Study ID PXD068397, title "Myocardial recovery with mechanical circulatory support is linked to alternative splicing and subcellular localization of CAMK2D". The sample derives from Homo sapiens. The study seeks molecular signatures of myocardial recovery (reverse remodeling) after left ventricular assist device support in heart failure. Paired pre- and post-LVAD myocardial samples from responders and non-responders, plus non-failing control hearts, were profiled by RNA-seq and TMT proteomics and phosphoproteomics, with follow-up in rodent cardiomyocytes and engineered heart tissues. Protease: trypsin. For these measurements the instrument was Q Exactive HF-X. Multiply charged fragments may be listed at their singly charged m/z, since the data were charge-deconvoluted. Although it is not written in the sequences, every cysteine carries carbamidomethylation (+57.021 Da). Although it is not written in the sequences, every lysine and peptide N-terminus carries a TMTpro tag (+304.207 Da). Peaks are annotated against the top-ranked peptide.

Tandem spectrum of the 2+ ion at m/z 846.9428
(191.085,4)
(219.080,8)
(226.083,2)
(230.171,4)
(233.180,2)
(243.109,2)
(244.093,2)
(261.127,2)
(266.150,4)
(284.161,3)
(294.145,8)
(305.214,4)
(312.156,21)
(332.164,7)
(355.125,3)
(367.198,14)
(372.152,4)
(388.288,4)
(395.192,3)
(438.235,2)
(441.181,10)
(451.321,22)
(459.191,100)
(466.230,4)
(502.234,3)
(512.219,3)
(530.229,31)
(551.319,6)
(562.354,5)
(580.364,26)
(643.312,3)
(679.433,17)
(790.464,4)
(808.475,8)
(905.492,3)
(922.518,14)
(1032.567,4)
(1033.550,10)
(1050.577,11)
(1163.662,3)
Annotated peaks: none
Proposed peptide: no reliable match
Observed mass: 1691.871 Da